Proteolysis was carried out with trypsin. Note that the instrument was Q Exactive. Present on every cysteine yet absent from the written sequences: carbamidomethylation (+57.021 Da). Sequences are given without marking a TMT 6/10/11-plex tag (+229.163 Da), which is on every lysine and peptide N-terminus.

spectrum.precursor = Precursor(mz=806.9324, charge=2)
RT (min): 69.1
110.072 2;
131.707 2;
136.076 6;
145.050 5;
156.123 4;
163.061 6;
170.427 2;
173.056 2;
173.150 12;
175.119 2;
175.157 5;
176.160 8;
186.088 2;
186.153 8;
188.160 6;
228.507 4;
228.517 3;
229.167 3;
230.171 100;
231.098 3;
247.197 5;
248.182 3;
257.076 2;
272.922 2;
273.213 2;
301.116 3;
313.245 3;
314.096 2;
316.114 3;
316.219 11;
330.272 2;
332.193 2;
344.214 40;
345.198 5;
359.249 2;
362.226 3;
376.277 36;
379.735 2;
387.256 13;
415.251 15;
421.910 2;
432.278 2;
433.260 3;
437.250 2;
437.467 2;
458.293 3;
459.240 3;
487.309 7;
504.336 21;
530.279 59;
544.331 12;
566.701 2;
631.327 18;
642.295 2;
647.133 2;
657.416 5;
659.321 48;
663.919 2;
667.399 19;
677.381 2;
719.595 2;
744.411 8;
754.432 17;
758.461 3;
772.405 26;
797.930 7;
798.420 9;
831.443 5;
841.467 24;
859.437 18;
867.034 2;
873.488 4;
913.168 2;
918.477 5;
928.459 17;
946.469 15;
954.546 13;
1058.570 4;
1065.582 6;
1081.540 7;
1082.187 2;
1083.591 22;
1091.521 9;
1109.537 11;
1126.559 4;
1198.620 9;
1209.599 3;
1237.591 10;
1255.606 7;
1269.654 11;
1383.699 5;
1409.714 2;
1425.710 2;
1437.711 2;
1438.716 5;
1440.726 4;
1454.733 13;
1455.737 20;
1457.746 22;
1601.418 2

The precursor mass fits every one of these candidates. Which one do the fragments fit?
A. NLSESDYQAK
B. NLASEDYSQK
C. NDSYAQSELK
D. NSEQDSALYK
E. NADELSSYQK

Candidate E: NADELSSYQK.

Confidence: confident, 99%
Annotated peaks:
  376.277 y1
  504.336 y2
  667.399 y3
  754.432 y4
  841.467 y5
  954.546 y6
  1083.591 y7
  1198.620 y8
  1269.654 y9
  344.214 b1
  415.251 b2
  530.279 b3
  659.321 b4
  772.405 b5
  859.437 b6
  946.469 b7
  1109.537 b8
  1237.591 b9
  359.249 y1-NH3
  487.309 y2-NH3
  1065.582 y7-H2O
  642.295 b4-NH3
  928.459 b7-H2O
  1091.521 b8-H2O
  316.219 a1
  387.256 a2
  631.327 a4
  744.411 a5
  831.443 a6
  918.477 a7
  1081.540 a8
  1209.599 a9
  797.930 parent-H2O^2+
  798.420 parent-NH3^2+
  316.114 int. ADE
  136.076 immonium Y
  230.171 intact tag